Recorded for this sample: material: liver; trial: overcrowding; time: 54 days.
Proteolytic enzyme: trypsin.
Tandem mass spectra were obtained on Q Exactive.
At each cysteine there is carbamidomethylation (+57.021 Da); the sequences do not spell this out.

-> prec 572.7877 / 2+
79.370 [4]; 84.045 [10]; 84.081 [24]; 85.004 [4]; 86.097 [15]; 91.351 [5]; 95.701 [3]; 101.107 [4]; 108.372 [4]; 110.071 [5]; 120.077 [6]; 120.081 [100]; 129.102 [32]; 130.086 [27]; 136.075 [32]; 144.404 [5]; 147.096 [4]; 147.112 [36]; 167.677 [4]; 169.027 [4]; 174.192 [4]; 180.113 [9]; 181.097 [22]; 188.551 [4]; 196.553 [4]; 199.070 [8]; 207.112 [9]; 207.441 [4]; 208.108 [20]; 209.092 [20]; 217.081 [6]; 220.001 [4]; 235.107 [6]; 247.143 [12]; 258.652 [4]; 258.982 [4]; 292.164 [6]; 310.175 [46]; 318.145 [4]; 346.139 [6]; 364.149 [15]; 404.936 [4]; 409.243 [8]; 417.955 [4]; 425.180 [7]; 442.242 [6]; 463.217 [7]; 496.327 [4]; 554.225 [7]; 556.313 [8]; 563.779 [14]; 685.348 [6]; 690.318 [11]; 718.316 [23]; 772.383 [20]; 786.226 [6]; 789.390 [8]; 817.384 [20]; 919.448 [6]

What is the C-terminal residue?
Lysine, i.e. K.

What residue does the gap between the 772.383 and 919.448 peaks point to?
Gap: 147.065 | Match: phenylalanine (F) | Residue mass: 147.068

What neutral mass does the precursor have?
1143.561 Da, where the mass equals 2 times (m/z − 1.00728).

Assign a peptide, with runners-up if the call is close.
QPFSEFVYK (0.99)

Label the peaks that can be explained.
84.045 → immonium E-H2O
84.081 → immonium K-NH3
101.107 → immonium K
120.081 → immonium F
129.102 → y1-H2O
130.086 → y1-NH3
136.075 → immonium Y
147.112 → y1
199.070 → internal-SE-H2O
207.112 → internal-FS-CO
208.108 → b2-H2O
209.092 → b2-NH3
217.081 → internal-SE
235.107 → internal-FS
247.143 → internal-FV
292.164 → y2-H2O
310.175 → y2
346.139 → internal-FSE-H2O
364.149 → internal-FSE
409.243 → y3
463.217 → internal-SEFV
556.313 → y4
563.779 → prec-H2O++
685.348 → y5
718.316 → b6-H2O
772.383 → y6
817.384 → b7-H2O
919.448 → y7

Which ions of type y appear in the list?
y1, y2, y3, y4, y5, y6 and y7.